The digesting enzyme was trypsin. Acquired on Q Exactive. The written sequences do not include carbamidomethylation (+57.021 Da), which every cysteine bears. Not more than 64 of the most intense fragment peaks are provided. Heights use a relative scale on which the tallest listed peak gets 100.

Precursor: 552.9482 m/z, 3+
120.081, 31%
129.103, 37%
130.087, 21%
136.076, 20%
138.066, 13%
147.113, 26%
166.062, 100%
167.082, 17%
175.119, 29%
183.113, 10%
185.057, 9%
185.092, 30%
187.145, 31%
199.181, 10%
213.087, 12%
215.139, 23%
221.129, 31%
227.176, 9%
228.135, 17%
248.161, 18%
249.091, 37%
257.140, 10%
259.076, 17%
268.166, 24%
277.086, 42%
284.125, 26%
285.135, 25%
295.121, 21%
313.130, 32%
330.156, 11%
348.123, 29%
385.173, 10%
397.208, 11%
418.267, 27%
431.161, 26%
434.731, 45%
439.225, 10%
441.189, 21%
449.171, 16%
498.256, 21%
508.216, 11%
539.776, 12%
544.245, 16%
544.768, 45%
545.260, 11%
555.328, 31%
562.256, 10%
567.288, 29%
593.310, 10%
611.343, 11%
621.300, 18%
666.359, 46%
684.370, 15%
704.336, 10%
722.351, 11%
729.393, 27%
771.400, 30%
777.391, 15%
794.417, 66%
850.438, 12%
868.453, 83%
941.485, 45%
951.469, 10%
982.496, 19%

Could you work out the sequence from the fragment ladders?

With a charge of 3+, the precursor at m/z 552.9482 amounts to 1655.823 Da as a neutral molecule.

y-ion series, C-terminus onward, starting at 19.018 (water plus a proton):
y1 147.113: +128.095 = K
y2 248.161: +101.048 = T
y4 418.267: +170.106 = a gap that could be A + V, or G + L/I
y5 555.328: +137.061 = H
y6 684.370: +129.042 = E
y7 771.400: +87.030 = S
y8 868.453: +97.053 = P
y9 982.496: +114.043 = N
The last y ion falls 674.33 short of MH+, which corresponds to a stretch of undetermined residues

b ions: N-terminus first, starting mass one proton (1.007):
b2 277.086: +276.079 = a gap that could be E + M(+15.99)
b3 348.123: +71.037 = A
b4 449.171: +101.048 = T
b5 562.256: +113.085 = L/I

From b 562.256, y 982.496 and the neutral mass: 113.09 = L/I

Combined: <276.079>ATLLNPSEH<170.106>TK. These steps give only the mass of each gap. L = Leu or Ile.

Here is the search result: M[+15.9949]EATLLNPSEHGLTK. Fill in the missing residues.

276.079 = M[+15.9949]E (calculated 276.078)
170.106 = GL (calculated 170.106)
Peptide mass: 1655.819 Da (calculated).

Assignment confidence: confident, 99%
Ions assigned: 129.103 (y1-H2O) | 130.087 (y1-NH3) | 147.113 (y1) | 213.087 (b2-CH4SO) | 248.161 (y2) | 249.091 (a2) | 259.076 (b2-H2O) | 277.086 (b2) | 284.125 (b3-CH4SO) | 348.123 (b3) | 385.173 (b4-CH4SO) | 418.267 (y4) | 431.161 (b4-H2O) | 434.731 (y8++) | 449.171 (b4) | 498.256 (b5-CH4SO) | 508.216 (int. PSEHG) | 539.776 (y10-NH3++) | 544.245 (b5-H2O) | 555.328 (y5) | 562.256 (b5) | 611.343 (b6-CH4SO) | 621.300 (int. PSEHGL) | 666.359 (y6-H2O) | 684.370 (y6) | 771.400 (y7) | 850.438 (y8-H2O) | 868.453 (y8) | 982.496 (y9)